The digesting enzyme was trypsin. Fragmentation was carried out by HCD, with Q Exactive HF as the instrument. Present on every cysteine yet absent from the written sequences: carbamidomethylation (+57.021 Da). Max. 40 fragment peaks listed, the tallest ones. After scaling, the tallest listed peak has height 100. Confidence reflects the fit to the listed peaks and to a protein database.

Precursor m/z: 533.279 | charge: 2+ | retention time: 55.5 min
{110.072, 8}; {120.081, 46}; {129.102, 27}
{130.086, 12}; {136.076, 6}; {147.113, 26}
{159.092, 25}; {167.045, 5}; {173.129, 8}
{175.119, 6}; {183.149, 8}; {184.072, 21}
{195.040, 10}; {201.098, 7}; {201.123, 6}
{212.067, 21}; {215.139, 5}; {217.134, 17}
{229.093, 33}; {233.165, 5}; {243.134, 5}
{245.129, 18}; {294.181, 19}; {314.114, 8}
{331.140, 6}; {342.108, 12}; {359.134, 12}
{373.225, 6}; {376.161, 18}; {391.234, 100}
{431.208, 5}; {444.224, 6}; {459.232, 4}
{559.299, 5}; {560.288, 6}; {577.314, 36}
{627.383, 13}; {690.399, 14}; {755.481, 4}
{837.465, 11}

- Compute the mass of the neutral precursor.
  1064.543 Da. Working: subtract the proton mass 1.00728 from the m/z, then multiply by 2.

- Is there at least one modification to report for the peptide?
  No modification to report.

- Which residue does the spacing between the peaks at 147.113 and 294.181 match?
  Gap of 147.068 observed, consistent with residue mass 147.068 for phenylalanine (F).

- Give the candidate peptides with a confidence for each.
  NNFLWPFK
Probability correct: 99%

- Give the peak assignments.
  y3 (391.23); imm. F (120.08); y4 (577.31); b2 (229.09); y1-H2O (129.10); y1 (147.11); imm. W (159.09); b2-NH3 (212.07); y2 (294.18); b3 (376.16); int. PF (245.13); int. PF-CO (217.13); y5 (690.40); y1-NH3 (130.09); b3-NH3 (359.13); y6 (837.47); a2 (201.10); y4-NH3 (560.29); y3-H2O (373.23); int. WPF (431.21); y4-H2O (559.30)

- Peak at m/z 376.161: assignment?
  What appears at m/z 376.161 is b3, namely the first 3 residues (NNF), charge 1+.

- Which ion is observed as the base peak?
  The ion y3 gives the peak at m/z 391.234; it corresponds to the last 3 residues (PFK), charge 1+.

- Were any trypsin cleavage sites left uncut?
  Count: 0.

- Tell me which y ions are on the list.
  y1, y2, y3, y4, y5 and y6.